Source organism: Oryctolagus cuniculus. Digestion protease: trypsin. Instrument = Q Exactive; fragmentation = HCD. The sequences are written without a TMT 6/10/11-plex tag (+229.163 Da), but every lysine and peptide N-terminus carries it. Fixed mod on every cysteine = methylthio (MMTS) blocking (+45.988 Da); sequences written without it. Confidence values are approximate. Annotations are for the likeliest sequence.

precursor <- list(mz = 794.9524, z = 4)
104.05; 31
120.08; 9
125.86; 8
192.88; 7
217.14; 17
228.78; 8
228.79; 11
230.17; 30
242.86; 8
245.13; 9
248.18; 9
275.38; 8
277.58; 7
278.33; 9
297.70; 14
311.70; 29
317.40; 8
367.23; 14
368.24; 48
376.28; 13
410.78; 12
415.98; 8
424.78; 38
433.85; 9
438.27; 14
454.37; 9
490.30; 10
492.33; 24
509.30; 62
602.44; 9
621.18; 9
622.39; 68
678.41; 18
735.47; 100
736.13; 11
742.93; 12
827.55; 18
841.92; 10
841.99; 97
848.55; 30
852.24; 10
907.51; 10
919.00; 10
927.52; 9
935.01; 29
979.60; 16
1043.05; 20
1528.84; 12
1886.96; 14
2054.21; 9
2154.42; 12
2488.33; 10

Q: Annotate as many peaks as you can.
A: b5 735.47, y13^2+ 841.99, b4 622.39, b3 509.30, b5^2+ 368.24, b6^2+ 424.78, imm. M 104.05, cleaved tag 230.17, b6 848.55, y15^2+ 935.01, b4^2+ 311.70, y6^2+ 492.33, y17^2+ 1043.05, y10^2+ 678.41, y5 827.55, int IM-CO 217.14, b7 979.60, b1 367.23, b2 438.27, y1 376.28, y11^2+ 742.93, b7^2+ 490.30, y3 602.44, int IM 245.13

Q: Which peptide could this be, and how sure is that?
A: HAAILIMLTDGEPTEGVTDRPQILK 99%

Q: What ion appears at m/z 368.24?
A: What appears at m/z 368.24 is b5^2+, namely the first 5 residues (HAAIL), charge 2+.